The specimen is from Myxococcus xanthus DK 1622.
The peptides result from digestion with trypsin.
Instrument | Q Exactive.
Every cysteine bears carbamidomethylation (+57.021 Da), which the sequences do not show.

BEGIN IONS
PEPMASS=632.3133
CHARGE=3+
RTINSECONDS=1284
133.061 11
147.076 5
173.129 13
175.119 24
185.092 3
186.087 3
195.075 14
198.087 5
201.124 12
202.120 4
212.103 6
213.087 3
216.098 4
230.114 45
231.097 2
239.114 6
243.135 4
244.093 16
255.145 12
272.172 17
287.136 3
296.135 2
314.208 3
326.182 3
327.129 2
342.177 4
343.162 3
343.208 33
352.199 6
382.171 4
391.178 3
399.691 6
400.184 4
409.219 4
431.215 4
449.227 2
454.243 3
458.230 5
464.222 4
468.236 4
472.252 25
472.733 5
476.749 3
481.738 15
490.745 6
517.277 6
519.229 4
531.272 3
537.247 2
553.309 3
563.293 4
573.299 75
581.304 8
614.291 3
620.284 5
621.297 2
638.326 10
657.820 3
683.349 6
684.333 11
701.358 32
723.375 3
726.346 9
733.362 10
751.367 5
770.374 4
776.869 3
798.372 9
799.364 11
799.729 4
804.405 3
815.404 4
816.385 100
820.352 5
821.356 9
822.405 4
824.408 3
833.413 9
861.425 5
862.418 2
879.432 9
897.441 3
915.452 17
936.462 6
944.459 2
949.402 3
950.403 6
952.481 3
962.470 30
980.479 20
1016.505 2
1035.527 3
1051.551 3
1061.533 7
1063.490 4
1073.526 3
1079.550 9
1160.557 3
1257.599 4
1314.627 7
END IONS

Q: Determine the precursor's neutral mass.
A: 1893.918 Da, found by subtracting 1.00728 from the m/z and multiplying the difference by 3.

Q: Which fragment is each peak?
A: y1 +R 175.119, y2 +P 272.172, y3 +A 343.208, y4 +E 472.252, y5 +T 573.299, y6 +Q 701.358, y7 +N(deam) 816.385, y8 +V 915.452, y8++ 458.230, y9 +T 1016.505, y10 +G 1073.526, y11 +S 1160.557, y12 +P 1257.599, y13 +G 1314.627, y13++ 657.820, y14++ +H 726.346, y16++ +LT 833.413, y17++ +Q 897.441, b2 +TQ 230.114, b5 +LTH 581.304, b6 +G 638.326, b8 +PS 822.405, b9 +G 879.432, b10 +T 980.479, b10++ 490.745, b11 +V 1079.550, b15++ 776.869, y2-NH3 255.145, y3-NH3 326.182, y4-H2O 454.243, y6-H2O 683.349, y6-NH3 684.333, y6-H2O++ 342.177, y7-H2O 798.372, y7-NH3 799.364, y7-H2O++ 399.691, y7-NH3++ 400.184, y8-H2O++ 449.227, y16-H2O++ 824.408, b2-H2O 212.103, b2-NH3 213.087, b5-H2O 563.293, b6-NH3 621.297, b8-H2O 804.405, b9-H2O 861.425, b9-H2O++ 431.215, b10-H2O 962.470, b10-H2O++ 481.738, b11-H2O 1061.533, b11-H2O++ 531.272, a2 202.120, a5 553.309, a10 952.481, a11 1051.551, internal-TV-CO 173.129, internal-PS 185.092, internal-TV 201.124, internal-N(deam)Q-CO 216.098, internal-TE 231.097, internal-TH 239.114, internal-N(deam)Q 244.093, internal-THG 296.135, internal-VN(deam)Q 343.162, internal-LTH 352.199, internal-LTHG 409.219

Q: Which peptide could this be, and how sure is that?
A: TQLTHGPSGTVN(deam)QTEAPR
Confidence in the match: confident